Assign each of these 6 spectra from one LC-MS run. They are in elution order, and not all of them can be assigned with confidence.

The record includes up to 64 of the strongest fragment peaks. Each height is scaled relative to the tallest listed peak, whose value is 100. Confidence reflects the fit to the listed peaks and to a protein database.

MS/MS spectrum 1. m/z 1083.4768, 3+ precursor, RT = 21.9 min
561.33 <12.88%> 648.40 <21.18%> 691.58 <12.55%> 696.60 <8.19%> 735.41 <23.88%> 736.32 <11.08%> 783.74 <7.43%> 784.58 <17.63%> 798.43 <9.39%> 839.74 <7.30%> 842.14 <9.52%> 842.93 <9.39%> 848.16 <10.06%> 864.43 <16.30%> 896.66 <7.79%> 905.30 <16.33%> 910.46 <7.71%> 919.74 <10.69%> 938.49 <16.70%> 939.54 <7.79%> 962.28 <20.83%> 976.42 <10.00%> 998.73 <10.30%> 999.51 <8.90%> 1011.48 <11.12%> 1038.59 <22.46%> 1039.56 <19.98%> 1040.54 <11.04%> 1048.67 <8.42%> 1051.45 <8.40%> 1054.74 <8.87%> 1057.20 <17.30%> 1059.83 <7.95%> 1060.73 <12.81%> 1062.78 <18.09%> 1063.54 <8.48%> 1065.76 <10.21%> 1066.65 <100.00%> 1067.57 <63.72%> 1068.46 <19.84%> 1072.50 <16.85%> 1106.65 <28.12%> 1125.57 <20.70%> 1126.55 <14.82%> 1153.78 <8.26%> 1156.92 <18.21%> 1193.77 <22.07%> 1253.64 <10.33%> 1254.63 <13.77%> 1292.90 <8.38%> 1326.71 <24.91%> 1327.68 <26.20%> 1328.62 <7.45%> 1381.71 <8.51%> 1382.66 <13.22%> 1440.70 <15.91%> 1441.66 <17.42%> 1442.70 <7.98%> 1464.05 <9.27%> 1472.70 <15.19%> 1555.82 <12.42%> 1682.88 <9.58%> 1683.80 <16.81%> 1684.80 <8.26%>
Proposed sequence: (+229.16)-QS(+27.99)SYSQQPYNNQGQQQNM(+15.99)ESSGSQGGR
Match probability: 30%
Competing matches: (+229.16)-QSS(+27.99)YSQQPYNNQGQQQNM(+15.99)ESSGSQGGR (30%); (+229.16)-QSSYS(+27.99)QQPYNNQGQQQNM(+15.99)ESSGSQGGR (30%)
The doubt is over which residue is modified.
Organism: Homo sapiens
Assignments for the first candidate:
561.33 <12.88%>[y6] 648.40 <21.18%>[y7] 691.58 <12.55%>[y13^2+] 696.60 <8.19%>[unassigned] 735.41 <23.88%>[y8] 736.32 <11.08%>[y8 13C] 783.74 <7.43%>[y15^2+] 784.58 <17.63%>[unassigned] 798.43 <9.39%>[unassigned] 839.74 <7.30%>[unassigned] 842.14 <9.52%>[unassigned] 842.93 <9.39%>[unassigned] 848.16 <10.06%>[y16^2+] 864.43 <16.30%>[y9] 896.66 <7.79%>[y17-17^2+] 905.30 <16.33%>[y17^2+] 910.46 <7.71%>[a6] 919.74 <10.69%>[unassigned] 938.49 <16.70%>[b6] 939.54 <7.79%>[b6 13C] 962.28 <20.83%>[y18^2+] 976.42 <10.00%>[unassigned] 998.73 <10.30%>[b15^2+] 999.51 <8.90%>[unassigned] 1011.48 <11.12%>[y10] 1038.59 <22.46%>[a7] 1039.56 <19.98%>[unassigned] 1040.54 <11.04%>[unassigned] 1048.67 <8.42%>[unassigned] 1051.45 <8.40%>[unassigned] 1054.74 <8.87%>[unassigned] 1057.20 <17.30%>[unassigned] 1059.83 <7.95%>[unassigned] 1060.73 <12.81%>[unassigned] 1062.78 <18.09%>[b16^2+] 1063.54 <8.48%>[unassigned] 1065.76 <10.21%>[unassigned] 1066.65 <100.00%>[b7] 1067.57 <63.72%>[b7 13C] 1068.46 <19.84%>[unassigned] 1072.50 <16.85%>[unassigned] 1106.65 <28.12%>[unassigned] 1125.57 <20.70%>[y11] 1126.55 <14.82%>[y11 13C] 1153.78 <8.26%>[unassigned] 1156.92 <18.21%>[unassigned] 1193.77 <22.07%>[unassigned] 1253.64 <10.33%>[y12] 1254.63 <13.77%>[y23-18^2+] 1292.90 <8.38%>[unassigned] 1326.71 <24.91%>[b9] 1327.68 <26.20%>[unassigned] 1328.62 <7.45%>[unassigned] 1381.71 <8.51%>[y13] 1382.66 <13.22%>[unassigned] 1440.70 <15.91%>[b10] 1441.66 <17.42%>[b10 13C] 1442.70 <7.98%>[unassigned] 1464.05 <9.27%>[unassigned] 1472.70 <15.19%>[unassigned] 1555.82 <12.42%>[unassigned] 1682.88 <9.58%>[b12] 1683.80 <16.81%>[unassigned] 1684.80 <8.26%>[unassigned]

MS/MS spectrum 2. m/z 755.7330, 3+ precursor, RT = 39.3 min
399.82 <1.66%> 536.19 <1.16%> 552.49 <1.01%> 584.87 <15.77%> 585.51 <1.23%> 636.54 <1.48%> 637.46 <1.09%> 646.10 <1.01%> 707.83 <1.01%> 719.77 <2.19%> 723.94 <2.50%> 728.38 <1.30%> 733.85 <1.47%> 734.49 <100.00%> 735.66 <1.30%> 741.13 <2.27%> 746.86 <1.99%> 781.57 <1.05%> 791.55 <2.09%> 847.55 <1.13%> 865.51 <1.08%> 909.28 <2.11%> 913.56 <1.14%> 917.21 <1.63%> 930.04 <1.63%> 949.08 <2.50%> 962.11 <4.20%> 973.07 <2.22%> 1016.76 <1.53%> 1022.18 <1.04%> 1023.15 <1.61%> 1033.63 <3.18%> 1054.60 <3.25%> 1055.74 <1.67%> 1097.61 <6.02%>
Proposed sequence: (+229.16)-IVAERPGTN(+0.98)STGPAPM(+15.99)APPR
Match probability: 80%
Assignments:
399.82 <1.66%>[unassigned] 536.19 <1.16%>[unassigned] 552.49 <1.01%>[unassigned] 584.87 <15.77%>[b9^2+] 585.51 <1.23%>[unassigned] 636.54 <1.48%>[unassigned] 637.46 <1.09%>[unassigned] 646.10 <1.01%>[unassigned] 707.83 <1.01%>[unassigned] 719.77 <2.19%>[unassigned] 723.94 <2.50%>[unassigned] 728.38 <1.30%>[unassigned] 733.85 <1.47%>[unassigned] 734.49 <100.00%>[y15^2+] 735.66 <1.30%>[unassigned] 741.13 <2.27%>[unassigned] 746.86 <1.99%>[unassigned] 781.57 <1.05%>[unassigned] 791.55 <2.09%>[b14^2+] 847.55 <1.13%>[unassigned] 865.51 <1.08%>[unassigned] 909.28 <2.11%>[y9] 913.56 <1.14%>[unassigned] 917.21 <1.63%>[unassigned] 930.04 <1.63%>[unassigned] 949.08 <2.50%>[b17^2+] 962.11 <4.20%>[y19^2+] 973.07 <2.22%>[unassigned] 1016.76 <1.53%>[unassigned] 1022.18 <1.04%>[unassigned] 1023.15 <1.61%>[unassigned] 1033.63 <3.18%>[unassigned] 1054.60 <3.25%>[unassigned] 1055.74 <1.67%>[unassigned] 1097.61 <6.02%>[y11]

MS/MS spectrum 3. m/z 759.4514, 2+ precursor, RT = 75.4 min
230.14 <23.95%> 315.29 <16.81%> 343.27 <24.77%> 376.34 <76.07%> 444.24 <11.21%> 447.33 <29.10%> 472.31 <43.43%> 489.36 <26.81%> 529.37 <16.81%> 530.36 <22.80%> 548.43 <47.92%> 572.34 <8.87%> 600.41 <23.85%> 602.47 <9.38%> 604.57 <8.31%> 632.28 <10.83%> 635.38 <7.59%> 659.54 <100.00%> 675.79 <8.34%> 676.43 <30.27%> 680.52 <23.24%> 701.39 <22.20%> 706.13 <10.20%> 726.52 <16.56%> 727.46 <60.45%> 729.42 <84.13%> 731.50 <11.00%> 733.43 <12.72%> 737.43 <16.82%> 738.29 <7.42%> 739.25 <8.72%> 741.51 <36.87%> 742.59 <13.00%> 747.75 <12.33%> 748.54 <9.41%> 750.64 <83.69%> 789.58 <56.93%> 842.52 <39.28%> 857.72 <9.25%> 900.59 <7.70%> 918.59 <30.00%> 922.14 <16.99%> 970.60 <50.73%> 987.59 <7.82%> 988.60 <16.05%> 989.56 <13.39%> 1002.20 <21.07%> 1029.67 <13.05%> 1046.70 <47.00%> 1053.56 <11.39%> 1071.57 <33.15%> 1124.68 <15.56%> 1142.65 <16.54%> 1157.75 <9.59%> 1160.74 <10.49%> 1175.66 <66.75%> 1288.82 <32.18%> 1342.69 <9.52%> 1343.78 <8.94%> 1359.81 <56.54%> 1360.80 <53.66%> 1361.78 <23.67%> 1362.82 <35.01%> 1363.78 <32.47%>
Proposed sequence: (+229.16)-IQ(+0.98)QELQTAK(+229.16)
Match probability: 99%
Share of listed intensity explained: 54%
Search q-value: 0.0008
Organism: Homo sapiens
Assignments:
230.14 <23.95%>[unassigned] 315.29 <16.81%>[a1] 343.27 <24.77%>[b1] 376.34 <76.07%>[y1] 444.24 <11.21%>[a2] 447.33 <29.10%>[y2] 472.31 <43.43%>[b2] 489.36 <26.81%>[unassigned] 529.37 <16.81%>[unassigned] 530.36 <22.80%>[y3-18] 548.43 <47.92%>[y3] 572.34 <8.87%>[a3] 600.41 <23.85%>[b3] 602.47 <9.38%>[unassigned] 604.57 <8.31%>[unassigned] 632.28 <10.83%>[unassigned] 635.38 <7.59%>[unassigned] 659.54 <100.00%>[unassigned] 675.79 <8.34%>[unassigned] 676.43 <30.27%>[y4] 680.52 <23.24%>[unassigned] 701.39 <22.20%>[a4] 706.13 <10.20%>[unassigned] 726.52 <16.56%>[unassigned] 727.46 <60.45%>[unassigned] 729.42 <84.13%>[b4] 731.50 <11.00%>[unassigned] 733.43 <12.72%>[unassigned] 737.43 <16.82%>[unassigned] 738.29 <7.42%>[unassigned] 739.25 <8.72%>[unassigned] 741.51 <36.87%>[unassigned] 742.59 <13.00%>[unassigned] 747.75 <12.33%>[unassigned] 748.54 <9.41%>[unassigned] 750.64 <83.69%>[prec-18^2+] 789.58 <56.93%>[y5] 842.52 <39.28%>[b5] 857.72 <9.25%>[unassigned] 900.59 <7.70%>[y6-18] 918.59 <30.00%>[y6] 922.14 <16.99%>[unassigned] 970.60 <50.73%>[b6] 987.59 <7.82%>[unassigned] 988.60 <16.05%>[unassigned] 989.56 <13.39%>[unassigned] 1002.20 <21.07%>[unassigned] 1029.67 <13.05%>[y7-17] 1046.70 <47.00%>[y7] 1053.56 <11.39%>[b7-18] 1071.57 <33.15%>[b7] 1124.68 <15.56%>[b8-18] 1142.65 <16.54%>[b8] 1157.75 <9.59%>[y8-18] 1160.74 <10.49%>[unassigned] 1175.66 <66.75%>[y8] 1288.82 <32.18%>[unassigned] 1342.69 <9.52%>[unassigned] 1343.78 <8.94%>[unassigned] 1359.81 <56.54%>[unassigned] 1360.80 <53.66%>[unassigned] 1361.78 <23.67%>[unassigned] 1362.82 <35.01%>[unassigned] 1363.78 <32.47%>[unassigned]

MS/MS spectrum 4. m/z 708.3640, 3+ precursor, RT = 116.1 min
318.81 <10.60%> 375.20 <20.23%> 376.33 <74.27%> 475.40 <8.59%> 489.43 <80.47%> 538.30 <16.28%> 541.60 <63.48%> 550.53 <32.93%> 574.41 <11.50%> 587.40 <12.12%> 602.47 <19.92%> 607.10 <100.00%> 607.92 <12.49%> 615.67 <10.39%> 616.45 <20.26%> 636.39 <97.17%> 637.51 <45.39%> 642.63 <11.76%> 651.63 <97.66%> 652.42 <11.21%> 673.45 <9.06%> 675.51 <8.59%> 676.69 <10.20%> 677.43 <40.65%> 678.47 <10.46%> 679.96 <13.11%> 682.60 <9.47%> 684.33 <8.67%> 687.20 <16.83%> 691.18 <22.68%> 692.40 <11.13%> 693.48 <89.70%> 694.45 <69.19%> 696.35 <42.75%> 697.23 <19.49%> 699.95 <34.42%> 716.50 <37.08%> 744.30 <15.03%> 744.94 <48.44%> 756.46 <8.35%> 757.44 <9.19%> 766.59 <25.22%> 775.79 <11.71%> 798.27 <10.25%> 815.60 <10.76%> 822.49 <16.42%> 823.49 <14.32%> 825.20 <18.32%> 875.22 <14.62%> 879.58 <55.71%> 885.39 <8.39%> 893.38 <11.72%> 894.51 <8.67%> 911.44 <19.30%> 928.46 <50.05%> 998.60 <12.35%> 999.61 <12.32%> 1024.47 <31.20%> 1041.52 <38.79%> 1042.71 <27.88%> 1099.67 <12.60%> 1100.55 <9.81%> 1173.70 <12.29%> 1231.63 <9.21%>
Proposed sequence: (+229.16)-D(-18.01)ENSVELTMAEGPYK(+229.16)
Match probability: 30%
Competing matches: (+229.16)-DENS(-18.01)VELTMAEGPYK(+229.16) (30%); (+229.16)-DE(-18.01)NSVELTMAEGPYK(+229.16) (15%); (+229.16)-DENSVE(-18.01)LTMAEGPYK(+229.16) (10%)
The doubt is over which residue is modified.
Organism: Homo sapiens
Assignments for the first candidate:
318.81 <10.60%>[y3^2+] 375.20 <20.23%>[unassigned] 376.33 <74.27%>[y1] 475.40 <8.59%>[unassigned] 489.43 <80.47%>[unassigned] 538.30 <16.28%>[unassigned] 541.60 <63.48%>[unassigned] 550.53 <32.93%>[b8^2+] 574.41 <11.50%>[unassigned] 587.40 <12.12%>[unassigned] 602.47 <19.92%>[unassigned] 607.10 <100.00%>[b9-18^2+] 607.92 <12.49%>[unassigned] 615.67 <10.39%>[unassigned] 616.45 <20.26%>[unassigned] 636.39 <97.17%>[y3] 637.51 <45.39%>[y3 13C] 642.63 <11.76%>[unassigned] 651.63 <97.66%>[b10^2+] 652.42 <11.21%>[unassigned] 673.45 <9.06%>[unassigned] 675.51 <8.59%>[y4-18 or y10-18^2+] 676.69 <10.20%>[unassigned] 677.43 <40.65%>[unassigned] 678.47 <10.46%>[unassigned] 679.96 <13.11%>[unassigned] 682.60 <9.47%>[unassigned] 684.33 <8.67%>[y10^2+] 687.20 <16.83%>[unassigned] 691.18 <22.68%>[unassigned] 692.40 <11.13%>[unassigned] 693.48 <89.70%>[y4] 694.45 <69.19%>[unassigned] 696.35 <42.75%>[unassigned] 697.23 <19.49%>[unassigned] 699.95 <34.42%>[unassigned] 716.50 <37.08%>[unassigned] 744.30 <15.03%>[b12^2+] 744.94 <48.44%>[unassigned] 756.46 <8.35%>[b5] 757.44 <9.19%>[unassigned] 766.59 <25.22%>[unassigned] 775.79 <11.71%>[unassigned] 798.27 <10.25%>[unassigned] 815.60 <10.76%>[unassigned] 822.49 <16.42%>[y5] 823.49 <14.32%>[unassigned] 825.20 <18.32%>[unassigned] 875.22 <14.62%>[unassigned] 879.58 <55.71%>[unassigned] 885.39 <8.39%>[b6] 893.38 <11.72%>[y6] 894.51 <8.67%>[unassigned] 911.44 <19.30%>[unassigned] 928.46 <50.05%>[unassigned] 998.60 <12.35%>[b7] 999.61 <12.32%>[unassigned] 1024.47 <31.20%>[y7] 1041.52 <38.79%>[unassigned] 1042.71 <27.88%>[unassigned] 1099.67 <12.60%>[b8] 1100.55 <9.81%>[b8 13C] 1173.70 <12.29%>[unassigned] 1231.63 <9.21%>[unassigned]

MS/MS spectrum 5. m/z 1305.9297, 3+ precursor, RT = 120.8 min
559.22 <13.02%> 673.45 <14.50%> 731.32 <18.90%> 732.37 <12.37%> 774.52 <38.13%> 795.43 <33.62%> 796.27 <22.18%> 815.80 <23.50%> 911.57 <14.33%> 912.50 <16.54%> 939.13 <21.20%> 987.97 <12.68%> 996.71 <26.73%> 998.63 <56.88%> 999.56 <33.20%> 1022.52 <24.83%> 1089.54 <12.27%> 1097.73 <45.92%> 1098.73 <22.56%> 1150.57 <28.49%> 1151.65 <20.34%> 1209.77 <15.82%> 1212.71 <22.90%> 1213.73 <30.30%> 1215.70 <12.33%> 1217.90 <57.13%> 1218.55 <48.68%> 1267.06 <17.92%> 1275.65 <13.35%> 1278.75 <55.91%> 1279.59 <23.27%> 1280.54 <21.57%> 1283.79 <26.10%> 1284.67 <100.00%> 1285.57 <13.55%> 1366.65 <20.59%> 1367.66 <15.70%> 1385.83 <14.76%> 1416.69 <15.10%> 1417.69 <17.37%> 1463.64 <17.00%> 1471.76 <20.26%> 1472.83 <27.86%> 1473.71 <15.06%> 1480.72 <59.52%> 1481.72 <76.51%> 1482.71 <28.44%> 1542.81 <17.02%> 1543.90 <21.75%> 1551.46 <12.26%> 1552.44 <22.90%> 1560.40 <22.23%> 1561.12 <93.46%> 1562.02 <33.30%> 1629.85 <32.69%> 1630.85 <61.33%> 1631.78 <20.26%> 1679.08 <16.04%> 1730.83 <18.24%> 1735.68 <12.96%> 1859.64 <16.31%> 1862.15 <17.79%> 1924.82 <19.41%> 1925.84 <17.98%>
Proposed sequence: (+229.16)-SM(+15.99)SEDGGLQESNPC(+57.02)ADDFVSASTADVSHTNLGTIR via the M+2 peak
Match probability: 95%
Share of listed intensity explained: 39%
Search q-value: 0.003
Organism: Homo sapiens
Assignments:
559.22 <13.02%>[unassigned] 673.45 <14.50%>[y6] 731.32 <18.90%>[unassigned] 732.37 <12.37%>[unassigned] 774.52 <38.13%>[y7] 795.43 <33.62%>[b5] 796.27 <22.18%>[b5 13C] 815.80 <23.50%>[unassigned] 911.57 <14.33%>[y8] 912.50 <16.54%>[unassigned] 939.13 <21.20%>[unassigned] 987.97 <12.68%>[unassigned] 996.71 <26.73%>[unassigned] 998.63 <56.88%>[y9] 999.56 <33.20%>[y9 13C] 1022.52 <24.83%>[b8] 1089.54 <12.27%>[unassigned] 1097.73 <45.92%>[y10] 1098.73 <22.56%>[y10 13C] 1150.57 <28.49%>[b9] 1151.65 <20.34%>[b9 13C] 1209.77 <15.82%>[unassigned] 1212.71 <22.90%>[y11] 1213.73 <30.30%>[unassigned] 1215.70 <12.33%>[unassigned] 1217.90 <57.13%>[y23^2+] 1218.55 <48.68%>[unassigned] 1267.06 <17.92%>[unassigned] 1275.65 <13.35%>[unassigned] 1278.75 <55.91%>[unassigned] 1279.59 <23.27%>[unassigned] 1280.54 <21.57%>[unassigned] 1283.79 <26.10%>[y12] 1284.67 <100.00%>[unassigned] 1285.57 <13.55%>[unassigned] 1366.65 <20.59%>[b11] 1367.66 <15.70%>[b11 13C] 1385.83 <14.76%>[unassigned] 1416.69 <15.10%>[unassigned] 1417.69 <17.37%>[unassigned] 1463.64 <17.00%>[b12-17] 1471.76 <20.26%>[y14] 1472.83 <27.86%>[unassigned] 1473.71 <15.06%>[unassigned] 1480.72 <59.52%>[b12] 1481.72 <76.51%>[unassigned] 1482.71 <28.44%>[unassigned] 1542.81 <17.02%>[y15] 1543.90 <21.75%>[unassigned] 1551.46 <12.26%>[y30-18^2+] 1552.44 <22.90%>[unassigned] 1560.40 <22.23%>[y30^2+] 1561.12 <93.46%>[unassigned] 1562.02 <33.30%>[unassigned] 1629.85 <32.69%>[y16] 1630.85 <61.33%>[unassigned] 1631.78 <20.26%>[unassigned] 1679.08 <16.04%>[unassigned] 1730.83 <18.24%>[unassigned] 1735.68 <12.96%>[unassigned] 1859.64 <16.31%>[unassigned] 1862.15 <17.79%>[unassigned] 1924.82 <19.41%>[unassigned] 1925.84 <17.98%>[unassigned]

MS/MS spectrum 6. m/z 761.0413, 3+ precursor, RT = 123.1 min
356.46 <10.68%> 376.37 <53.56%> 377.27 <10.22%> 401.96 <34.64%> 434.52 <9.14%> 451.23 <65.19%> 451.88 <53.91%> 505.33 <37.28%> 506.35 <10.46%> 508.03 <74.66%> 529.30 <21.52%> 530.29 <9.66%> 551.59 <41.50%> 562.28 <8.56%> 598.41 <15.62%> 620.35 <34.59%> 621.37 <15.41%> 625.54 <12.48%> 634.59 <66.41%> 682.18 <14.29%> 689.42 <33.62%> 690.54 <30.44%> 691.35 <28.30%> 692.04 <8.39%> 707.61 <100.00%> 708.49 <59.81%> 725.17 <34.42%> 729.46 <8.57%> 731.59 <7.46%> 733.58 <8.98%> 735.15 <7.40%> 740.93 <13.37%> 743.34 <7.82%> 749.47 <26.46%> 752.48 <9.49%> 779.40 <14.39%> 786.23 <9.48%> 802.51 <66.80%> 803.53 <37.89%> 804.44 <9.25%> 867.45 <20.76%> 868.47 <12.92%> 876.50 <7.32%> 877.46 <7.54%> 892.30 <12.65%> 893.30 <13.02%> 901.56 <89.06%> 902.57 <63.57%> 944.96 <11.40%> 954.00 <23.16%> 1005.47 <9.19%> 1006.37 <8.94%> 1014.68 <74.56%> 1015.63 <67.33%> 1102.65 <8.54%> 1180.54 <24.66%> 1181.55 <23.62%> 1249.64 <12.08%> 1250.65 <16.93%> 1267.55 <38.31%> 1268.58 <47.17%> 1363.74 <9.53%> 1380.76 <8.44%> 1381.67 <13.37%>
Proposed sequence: (+229.16)-EAVC(+57.02)IVLSD(-18.01)DTC(+57.02)SDEK(+229.16)
Match probability: 35%
Competing matches: (+229.16)-EAVC(+57.02)IVLSDD(-18.01)TC(+57.02)SDEK(+229.16) (25%); (+229.16)-EAVC(+57.02)IVLSDDT(-18.01)C(+57.02)SDEK(+229.16) (15%); (+229.16)-EAVC(+57.02)IVLS(-18.01)DDTC(+57.02)SDEK(+229.16) (10%)
The doubt is over which residue is modified.
Organism: Homo sapiens
Assignments for the first candidate:
356.46 <10.68%>[unassigned] 376.37 <53.56%>[y1] 377.27 <10.22%>[y1 13C] 401.96 <34.64%>[unassigned] 434.52 <9.14%>[y5^2+] 451.23 <65.19%>[unassigned] 451.88 <53.91%>[unassigned] 505.33 <37.28%>[y2] 506.35 <10.46%>[y2 13C] 508.03 <74.66%>[unassigned] 529.30 <21.52%>[b3] 530.29 <9.66%>[b3 13C] 551.59 <41.50%>[b8^2+] 562.28 <8.56%>[unassigned] 598.41 <15.62%>[unassigned] 620.35 <34.59%>[y3] 621.37 <15.41%>[y3 13C] 625.54 <12.48%>[y9-18^2+] 634.59 <66.41%>[y9^2+] 682.18 <14.29%>[unassigned] 689.42 <33.62%>[b4] 690.54 <30.44%>[unassigned] 691.35 <28.30%>[unassigned] 692.04 <8.39%>[unassigned] 707.61 <100.00%>[y4 or b11^2+] 708.49 <59.81%>[unassigned] 725.17 <34.42%>[unassigned] 729.46 <8.57%>[unassigned] 731.59 <7.46%>[y11-18^2+] 733.58 <8.98%>[unassigned] 735.15 <7.40%>[unassigned] 740.93 <13.37%>[unassigned] 743.34 <7.82%>[unassigned] 749.47 <26.46%>[unassigned] 752.48 <9.49%>[unassigned] 779.40 <14.39%>[unassigned] 786.23 <9.48%>[unassigned] 802.51 <66.80%>[b5] 803.53 <37.89%>[b5 13C] 804.44 <9.25%>[unassigned] 867.45 <20.76%>[y5] 868.47 <12.92%>[y5 13C] 876.50 <7.32%>[unassigned] 877.46 <7.54%>[unassigned] 892.30 <12.65%>[unassigned] 893.30 <13.02%>[unassigned] 901.56 <89.06%>[b6] 902.57 <63.57%>[b6 13C] 944.96 <11.40%>[unassigned] 954.00 <23.16%>[unassigned] 1005.47 <9.19%>[unassigned] 1006.37 <8.94%>[unassigned] 1014.68 <74.56%>[b7] 1015.63 <67.33%>[unassigned] 1102.65 <8.54%>[unassigned] 1180.54 <24.66%>[y8] 1181.55 <23.62%>[unassigned] 1249.64 <12.08%>[unassigned] 1250.65 <16.93%>[unassigned] 1267.55 <38.31%>[y9] 1268.58 <47.17%>[unassigned] 1363.74 <9.53%>[unassigned] 1380.76 <8.44%>[y10] 1381.67 <13.37%>[unassigned]

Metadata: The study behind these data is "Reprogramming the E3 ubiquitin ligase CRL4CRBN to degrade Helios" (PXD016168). Sample source (organism): Homo sapiens. The sample: run type: fraction series; strain: Jurkat; material: cells; health: T-cell acute lymphoblastic leukemia cell line; time: 4 hours; tmt channels: vehicle (DMSO) x3, ALV1 1 µM, ALV2 1 µM; fraction: 22. The digest was prepared with trypsin. The spectra come from Orbitrap Fusion Lumos, and fragmentation was by CID. Fragment m/z values are accurate only to about 0.5.